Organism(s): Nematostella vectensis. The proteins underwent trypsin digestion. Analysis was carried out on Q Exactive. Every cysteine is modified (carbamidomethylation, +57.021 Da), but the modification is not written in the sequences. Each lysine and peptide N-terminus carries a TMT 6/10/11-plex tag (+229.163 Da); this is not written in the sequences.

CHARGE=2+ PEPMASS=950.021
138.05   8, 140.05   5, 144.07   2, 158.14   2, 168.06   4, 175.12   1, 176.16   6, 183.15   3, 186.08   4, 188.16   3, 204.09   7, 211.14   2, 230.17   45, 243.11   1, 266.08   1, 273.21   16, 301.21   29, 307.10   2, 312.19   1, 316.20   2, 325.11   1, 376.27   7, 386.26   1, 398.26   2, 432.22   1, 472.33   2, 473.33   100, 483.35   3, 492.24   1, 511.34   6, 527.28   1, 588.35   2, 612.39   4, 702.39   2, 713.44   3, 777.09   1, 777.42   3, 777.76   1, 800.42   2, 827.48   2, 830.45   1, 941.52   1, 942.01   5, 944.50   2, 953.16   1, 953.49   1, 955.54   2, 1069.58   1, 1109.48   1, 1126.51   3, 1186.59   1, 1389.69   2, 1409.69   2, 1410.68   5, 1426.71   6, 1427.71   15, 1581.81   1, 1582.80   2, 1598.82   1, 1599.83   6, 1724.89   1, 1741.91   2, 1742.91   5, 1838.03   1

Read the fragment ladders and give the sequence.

The precursor appears at m/z 950.021 with charge 2+; its neutral mass is 1898.027 Da.

Starting from water plus a proton (19.018), the y series reads from the C-terminus:
y1 376.27: +357.25 = K(+229.16)
y2 473.33: +97.06 = P
y3 588.35: +115.02 = D
y4 702.39: +114.04 = N
y5 830.45: +128.06 = Q
y6 944.50: +114.05 = N
y8 1186.59: +242.09 = a gap that may be N + Q (this step gives no order)
y? 1598.82: +412.23 = an open gap
From the end of the y ladder to the whole peptide (MH+): 300.21 = A with the terminal +229.16

Start at 1.007 (a proton) and follow the b series from the N-terminus:
b1 301.21: +300.20 = A with the terminal +229.16
b2 398.26: +97.05 = P
b3 511.34: +113.08 = L/I
b4 612.39: +101.05 = T
b5 713.44: +101.05 = T
b6 827.48: +114.04 = N
b7 955.54: +128.06 = Q
b8 1069.58: +114.04 = N
b? 1426.71: +357.13 = an open gap
Delta (MH+ - H2O - last b): 454.31 = a gap that may be K(+229.16) + P (this step gives no order)

The peptide that matches is APLTTNQNQNDPK, with a calculated mass of 1898.026 Da. Caveat: nothing in these steps tells L from I.

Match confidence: 99%
Explained peaks: PL-CO internal at 183.15; PL internal at 211.14; intact tag at 230.17; NQ internal at 243.11; a1 at 273.21; b1 at 301.21; PLT internal at 312.19; y1 at 376.27; b2 at 398.26; y2 at 473.33; a3 at 483.35; b3 at 511.34; PLTTN internal at 527.28; y3 at 588.35; b4 at 612.39; y4 at 702.39; b5 at 713.44; b6 at 827.48; y5 at 830.45; y6 at 944.50; b7 at 955.54; b8 at 1069.58; y8 at 1186.59; b11-NH3 at 1409.69; b11 at 1426.71; y12-NH3 at 1581.81; y12-NH3 isotope at 1582.80; y12 at 1598.82